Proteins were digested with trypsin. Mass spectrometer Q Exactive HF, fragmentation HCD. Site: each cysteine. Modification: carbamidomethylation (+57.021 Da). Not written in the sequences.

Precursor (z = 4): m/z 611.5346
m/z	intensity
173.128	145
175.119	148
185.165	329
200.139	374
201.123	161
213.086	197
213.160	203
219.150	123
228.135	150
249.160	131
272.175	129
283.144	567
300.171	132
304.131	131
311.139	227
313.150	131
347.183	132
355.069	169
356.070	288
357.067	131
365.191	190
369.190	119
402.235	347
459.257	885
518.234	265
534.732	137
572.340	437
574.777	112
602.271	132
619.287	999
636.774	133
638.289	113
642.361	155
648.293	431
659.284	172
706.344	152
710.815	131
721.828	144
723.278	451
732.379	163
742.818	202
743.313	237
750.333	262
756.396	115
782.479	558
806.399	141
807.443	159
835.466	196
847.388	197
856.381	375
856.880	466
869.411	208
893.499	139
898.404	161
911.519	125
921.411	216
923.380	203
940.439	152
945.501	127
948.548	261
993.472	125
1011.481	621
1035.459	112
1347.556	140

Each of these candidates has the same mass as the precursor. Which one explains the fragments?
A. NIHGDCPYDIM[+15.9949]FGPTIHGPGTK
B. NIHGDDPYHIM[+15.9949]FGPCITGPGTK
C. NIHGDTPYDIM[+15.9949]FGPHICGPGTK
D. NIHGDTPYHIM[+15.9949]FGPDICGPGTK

D fits best.

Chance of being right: 99%
Matched peaks:
m/z 200.139: a2
m/z 228.135: b2
m/z 311.139: b6-NH3++
m/z 313.150: internal GPGT
m/z 347.183: b3-H2O
m/z 365.191: b3
m/z 402.235: y4
m/z 459.257: y5
m/z 518.234: b9++
m/z 574.777: b10++
m/z 619.287: y6
m/z 638.289: b6
m/z 648.293: b11++
m/z 721.828: b12++
m/z 732.379: y7
m/z 750.333: b13++
m/z 847.388: y8
m/z 856.381: b15++
m/z 856.880: b15++ 13C
m/z 898.404: b8
m/z 1035.459: b9